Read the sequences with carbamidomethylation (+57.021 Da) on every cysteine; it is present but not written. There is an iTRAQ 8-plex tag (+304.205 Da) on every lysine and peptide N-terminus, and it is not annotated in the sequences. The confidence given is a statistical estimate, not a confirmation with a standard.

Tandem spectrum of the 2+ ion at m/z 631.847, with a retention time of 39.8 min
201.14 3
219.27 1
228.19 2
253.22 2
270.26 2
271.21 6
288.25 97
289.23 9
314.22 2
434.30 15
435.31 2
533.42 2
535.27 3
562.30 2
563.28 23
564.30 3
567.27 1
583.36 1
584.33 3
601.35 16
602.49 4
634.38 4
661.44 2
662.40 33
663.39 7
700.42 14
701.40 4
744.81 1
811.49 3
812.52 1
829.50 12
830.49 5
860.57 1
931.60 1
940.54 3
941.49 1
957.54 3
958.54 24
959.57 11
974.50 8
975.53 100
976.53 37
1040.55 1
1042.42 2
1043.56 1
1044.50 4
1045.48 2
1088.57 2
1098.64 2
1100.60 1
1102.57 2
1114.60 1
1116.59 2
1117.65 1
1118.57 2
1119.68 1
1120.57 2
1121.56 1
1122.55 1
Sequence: EEVPTDLR (confidence 99%)
Elemental formula: C47[13C]7H91N14[15N]O19; Share of listed intensity explained: 85%; Cleavages seen: 4 of 7; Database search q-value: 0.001; Measured neutral mass: 1261.679 Da; Order taken from the database: P4-D6, L7-R8
Fragment matches: 288.25 [y2], 601.35 [y5], 700.42 [y6], 829.50 [y7], 434.30 [b1], 563.28 [b2], 662.40 [b3], 975.53 [b6], 271.21 [y2-17], 584.33 [y5-17], 811.49 [y7-18], 957.54 [b6-18], 958.54 [b6-17], 535.27 [a2], 634.38 [a3], 435.31 [b1 isotope], 564.30 [b2 isotope], 602.49 [y5 isotope], 663.39 [b3 isotope], 701.40 [y6 isotope], 830.49 [y7 isotope], 959.57 [b6-17 isotope], 976.53 [b6 isotope]

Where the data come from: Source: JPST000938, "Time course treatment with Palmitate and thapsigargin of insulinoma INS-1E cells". The sample analysed here came from Rattus rattus. The sample: material: INS-1E insulinoma cells; strain: INS-1E. The protease here was trypsin. Setup: LTQ Orbitrap Velos, CID. Fragment tolerance: 0.5 m/z.